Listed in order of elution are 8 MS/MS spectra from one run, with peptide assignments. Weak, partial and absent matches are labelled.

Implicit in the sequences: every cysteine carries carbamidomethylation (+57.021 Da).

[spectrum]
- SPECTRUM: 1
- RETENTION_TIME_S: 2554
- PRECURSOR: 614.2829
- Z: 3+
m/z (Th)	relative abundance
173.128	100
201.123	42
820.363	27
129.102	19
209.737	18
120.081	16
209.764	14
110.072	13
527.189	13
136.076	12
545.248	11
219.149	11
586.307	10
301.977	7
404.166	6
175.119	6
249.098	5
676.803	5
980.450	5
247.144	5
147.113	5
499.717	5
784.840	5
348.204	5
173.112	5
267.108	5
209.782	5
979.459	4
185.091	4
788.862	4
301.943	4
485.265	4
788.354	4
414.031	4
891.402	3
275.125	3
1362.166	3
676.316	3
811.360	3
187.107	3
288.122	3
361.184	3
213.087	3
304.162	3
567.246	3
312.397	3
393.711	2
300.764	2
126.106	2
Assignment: SIASEM(ox)EGKTEEEVER selected as M+1
Estimated probability: 80%
Competing matches: nothing close
Annotation: y1 = 175.119, y2 = 304.162, y7 = 891.402, y11(2+) = 676.803, y13(2+) = 784.840, y14(2+) = 820.363, b2 = 201.123, y14-CH4SO(2+) = 788.354, y14-H2O(2+) = 811.360, a2 = 173.128, y14-CH4SO(2+) iso1 = 788.862

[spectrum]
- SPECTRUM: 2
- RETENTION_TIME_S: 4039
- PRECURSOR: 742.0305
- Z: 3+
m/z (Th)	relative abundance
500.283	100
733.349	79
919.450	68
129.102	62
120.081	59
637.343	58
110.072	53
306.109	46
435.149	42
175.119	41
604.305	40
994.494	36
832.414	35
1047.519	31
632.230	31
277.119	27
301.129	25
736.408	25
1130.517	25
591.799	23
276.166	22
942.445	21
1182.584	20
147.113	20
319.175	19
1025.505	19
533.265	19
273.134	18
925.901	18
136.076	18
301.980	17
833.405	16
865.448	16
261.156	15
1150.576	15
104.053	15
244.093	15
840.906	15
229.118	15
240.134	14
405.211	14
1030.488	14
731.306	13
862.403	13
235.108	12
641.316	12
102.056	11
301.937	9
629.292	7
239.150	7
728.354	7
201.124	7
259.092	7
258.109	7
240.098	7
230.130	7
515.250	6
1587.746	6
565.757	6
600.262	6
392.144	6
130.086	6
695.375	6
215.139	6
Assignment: KQENEVVDMGVEEVHPLDR selected as M+1
Estimated probability: 99%
Competing matches: nothing close
Modifications: none
Monoisotopic mass: 2222.0637 Da
Order not shown by the fragments: K1-E3, N4-E5, V7-D8, P16-D18
Annotation: y1 = 175.119, y4 = 500.283, y5 = 637.343, y5(2+) = 319.175, y6 = 736.408, y7 = 865.448, y8 = 994.494, y10 = 1150.576, y11(2+) = 641.316, y16(2+) = 919.450, b5 = 629.292, b6 = 728.354, b8 = 942.445, b10 = 1130.517, b10(2+) = 565.757, b15(2+) = 862.403, b2-H2O = 239.150, b2-NH3 = 240.134, b2-H2O(2+) = 120.081, b7-H2O(2+) = 405.211, EV-CO internal = 201.124, EV internal = 229.118, QE-H2O internal = 240.098, EN internal = 244.093, QE internal = 258.109, EE internal = 259.092, imm(E) = 102.056, imm(M) = 104.053, imm(H) = 110.072

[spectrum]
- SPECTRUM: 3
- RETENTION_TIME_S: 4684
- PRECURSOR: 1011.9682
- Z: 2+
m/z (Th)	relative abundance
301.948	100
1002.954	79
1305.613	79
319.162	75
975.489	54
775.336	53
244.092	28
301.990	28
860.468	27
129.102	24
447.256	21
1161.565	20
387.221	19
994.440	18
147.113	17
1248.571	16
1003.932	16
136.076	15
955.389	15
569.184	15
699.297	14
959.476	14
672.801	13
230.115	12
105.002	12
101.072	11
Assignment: QDSESGIGSWDWNLKGDK selected as M+1
Estimated probability: 90%
Competing matches: nothing close
Modifications: none
Monoisotopic mass: 2020.9126 Da
Order not shown by the fragments: Q1-D2, S3-I7, G8-S9, W12-L14, G16-D17
Annotation: y1 = 147.113, y3 = 319.162, y4 = 447.256, y7 = 860.468, y8 = 975.489, y9 = 1161.565, y11 = 1305.613, b2 = 244.092, y1-H2O = 129.102, b7-H2O = 699.297, a1 = 101.072, precursor-NH3(2+) = 1002.954

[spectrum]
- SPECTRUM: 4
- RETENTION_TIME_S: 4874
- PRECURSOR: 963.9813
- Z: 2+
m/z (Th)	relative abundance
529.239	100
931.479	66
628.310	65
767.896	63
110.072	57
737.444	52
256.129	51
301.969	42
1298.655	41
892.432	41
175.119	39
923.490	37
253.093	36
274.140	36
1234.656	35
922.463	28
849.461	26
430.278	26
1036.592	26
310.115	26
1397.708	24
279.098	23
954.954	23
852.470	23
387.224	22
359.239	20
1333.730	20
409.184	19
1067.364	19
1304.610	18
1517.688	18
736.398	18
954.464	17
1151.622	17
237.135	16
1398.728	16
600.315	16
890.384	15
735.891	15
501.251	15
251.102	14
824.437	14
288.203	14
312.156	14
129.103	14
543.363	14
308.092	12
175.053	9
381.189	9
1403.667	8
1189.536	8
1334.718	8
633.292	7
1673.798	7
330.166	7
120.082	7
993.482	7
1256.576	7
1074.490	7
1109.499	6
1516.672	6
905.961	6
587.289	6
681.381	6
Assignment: DYIHVM(ox)DLADGHIAALR selected as M+1
Estimated probability: 99%
Competing matches: nothing close
Modifications: oxidation on M6
Monoisotopic mass: 1924.9465 Da
Order not shown by the fragments: L8-A9, G11-H12
Annotation: y1 = 175.119, y2 = 288.203, y3 = 359.239, y4 = 430.278, y5 = 543.363, y7 = 737.444, y8 = 852.470, y10 = 1036.592, y11 = 1151.622, y12 = 1298.655, y13 = 1397.708, y14(2+) = 767.896, y15(2+) = 824.437, y16(2+) = 905.961, b2 = 279.098, b4 = 529.239, b5 = 628.310, b9 = 1074.490, y12-CH4SO = 1234.656, y13-CH4SO = 1333.730, y14-CH4SO(2+) = 735.891, a2 = 251.102, a5 = 600.315, precursor-CH4SO(2+) = 931.479, HV internal = 237.135, DGH internal = 310.115, imm(H) = 110.072, y14-CH4SO(2+) iso1 = 736.398

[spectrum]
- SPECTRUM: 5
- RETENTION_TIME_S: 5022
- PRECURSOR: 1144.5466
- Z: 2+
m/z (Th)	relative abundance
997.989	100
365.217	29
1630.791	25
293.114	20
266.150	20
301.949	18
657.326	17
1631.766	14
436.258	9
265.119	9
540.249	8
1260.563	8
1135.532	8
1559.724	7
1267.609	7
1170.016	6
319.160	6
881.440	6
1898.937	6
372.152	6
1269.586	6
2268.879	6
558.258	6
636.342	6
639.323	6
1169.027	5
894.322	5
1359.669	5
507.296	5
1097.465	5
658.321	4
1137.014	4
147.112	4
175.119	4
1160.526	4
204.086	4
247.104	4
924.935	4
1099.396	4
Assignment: EYPPAVAAEVTYDASEFKGDK selected as M+1
Estimated probability: 90%
Competing matches: nothing close
Modifications: none
Monoisotopic mass: 2286.0692 Da
Order not shown by the fragments: E1-Y2, P3-A5, A8-V10, T11-D13, A14-K18, G19-D20
Annotation: y1 = 147.112, y3 = 319.160, y8 = 881.440, y11 = 1260.563, y14 = 1559.724, y19(2+) = 997.989, b2 = 293.114, b5 = 558.258, b6 = 657.326, b3-H2O = 372.152, b5-H2O = 540.249, b6-H2O = 639.323, a2 = 265.119, precursor-NH3(2+) = 1135.532, PPA internal = 266.150, PPAV internal = 365.217, PPAVA internal = 436.258, PPAVAA internal = 507.296

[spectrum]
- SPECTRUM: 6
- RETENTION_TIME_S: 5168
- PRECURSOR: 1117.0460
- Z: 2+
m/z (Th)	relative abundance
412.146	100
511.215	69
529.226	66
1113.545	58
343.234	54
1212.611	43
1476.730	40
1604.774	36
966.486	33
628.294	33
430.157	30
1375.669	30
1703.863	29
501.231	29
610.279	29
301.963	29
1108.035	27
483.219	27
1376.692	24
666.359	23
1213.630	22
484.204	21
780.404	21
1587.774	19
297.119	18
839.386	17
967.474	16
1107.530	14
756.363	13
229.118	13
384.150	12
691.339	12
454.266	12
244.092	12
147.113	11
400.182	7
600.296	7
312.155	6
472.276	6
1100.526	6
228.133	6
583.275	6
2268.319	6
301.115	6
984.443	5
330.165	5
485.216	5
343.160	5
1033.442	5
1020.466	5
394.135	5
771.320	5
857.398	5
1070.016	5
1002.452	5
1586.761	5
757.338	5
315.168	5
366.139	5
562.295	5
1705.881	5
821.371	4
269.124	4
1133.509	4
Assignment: EGGADVVQTYVFWNGHEPVK selected as M+1
Estimated probability: 99%
Competing matches: nothing close
Modifications: none
Monoisotopic mass: 2231.0647 Da
Order not shown by the fragments: E1-G3, A4-D5, G15-H16, P18-V19
Annotation: y1 = 147.113, y3 = 343.234, y4 = 472.276, y6 = 666.359, y7 = 780.404, y8 = 966.486, y9 = 1113.545, y10 = 1212.611, y11 = 1375.669, y12 = 1476.730, y13 = 1604.774, y14 = 1703.863, b3 = 244.092, b5 = 430.157, b6 = 529.226, b7 = 628.294, b8 = 756.363, b9 = 857.398, b10 = 1020.466, y4-H2O = 454.266, y13-H2O = 1586.761, y13-NH3 = 1587.774, b4-H2O = 297.119, b5-H2O = 412.146, b6-H2O = 511.215, b7-H2O = 610.279, b9-H2O = 839.386, b10-H2O = 1002.452, a6 = 501.231, a7 = 600.296, precursor-H2O(2+) = 1107.530, precursor-NH3(2+) = 1108.035, VQ internal = 228.133, GGAD internal = 301.115, GADV internal = 343.160

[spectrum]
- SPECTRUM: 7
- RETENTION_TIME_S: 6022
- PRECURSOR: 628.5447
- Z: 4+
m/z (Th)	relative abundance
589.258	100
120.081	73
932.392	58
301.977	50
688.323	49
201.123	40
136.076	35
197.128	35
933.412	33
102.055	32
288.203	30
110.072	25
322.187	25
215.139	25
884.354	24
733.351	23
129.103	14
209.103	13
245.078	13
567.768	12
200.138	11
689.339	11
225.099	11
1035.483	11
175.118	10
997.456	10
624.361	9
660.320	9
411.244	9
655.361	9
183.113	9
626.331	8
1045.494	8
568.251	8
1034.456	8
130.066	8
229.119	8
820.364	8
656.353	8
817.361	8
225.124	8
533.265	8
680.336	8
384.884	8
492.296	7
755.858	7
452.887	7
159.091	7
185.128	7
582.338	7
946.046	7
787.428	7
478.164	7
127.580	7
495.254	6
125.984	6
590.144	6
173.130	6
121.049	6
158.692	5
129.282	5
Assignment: RESTDVEDLFIAHISGM(ox)DTMAR selected as M+1
Estimated probability: 55%
Competing matches: RESTDVEDLFIAHISGMDTM(ox)AR selected as M+1 (35%)
Annotation, taking the likeliest candidate: y1 = 175.118, y8 = 884.354, y9 = 997.456, y13(2+) = 733.351, b5 = 589.258, b6 = 688.323, b7 = 817.361, b8 = 932.392, b9 = 1045.494, y8-CH4SO = 820.364, b12-NH3(2+) = 680.336, IAH internal = 322.187, imm(E) = 102.055, imm(H) = 110.072, imm(F) = 120.081

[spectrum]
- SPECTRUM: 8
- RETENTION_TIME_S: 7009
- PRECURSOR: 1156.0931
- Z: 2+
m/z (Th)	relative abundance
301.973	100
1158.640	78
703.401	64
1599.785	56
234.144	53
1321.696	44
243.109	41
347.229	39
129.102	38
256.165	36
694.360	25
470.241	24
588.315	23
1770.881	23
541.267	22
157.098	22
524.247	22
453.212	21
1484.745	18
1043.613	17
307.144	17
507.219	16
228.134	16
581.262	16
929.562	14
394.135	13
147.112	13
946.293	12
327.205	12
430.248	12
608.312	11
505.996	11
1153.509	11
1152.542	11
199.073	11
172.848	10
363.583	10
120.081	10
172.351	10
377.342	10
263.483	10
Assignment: GGINQAGIDYYN(deam)NLINELLSK selected as M+1
Estimated probability: 85%
Competing matches: GGINQAGIDYYNN(deam)LINELLSK selected as M+1 (5%)
Modifications: deamidation on N12
Monoisotopic mass: 2309.1539 Da
Order not shown by the fragments: G1-I3, N4-Q5, G7-I8, N16-L18
Annotation, taking the likeliest candidate: y1 = 147.112, y2 = 234.144, y3 = 347.229, y6 = 703.401, y8 = 929.562, y9 = 1043.613, y10 = 1158.640, y11 = 1321.696, y12 = 1484.745, y13 = 1599.785, b3 = 228.134, b5 = 470.241, b6 = 541.267, b11 = 1152.542, y1-H2O = 129.102, b5-NH3 = 453.212, b6-NH3 = 524.247, b7-NH3 = 581.262, b8-NH3 = 694.360, NQ internal = 243.109

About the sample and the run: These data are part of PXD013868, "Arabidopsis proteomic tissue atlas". In terms of species, the sample is from Arabidopsis thaliana. Sample conditions: strain: Columbia-0; genotype: wild type. enzyme=trypsin. Instrument: Q Exactive HF, HCD.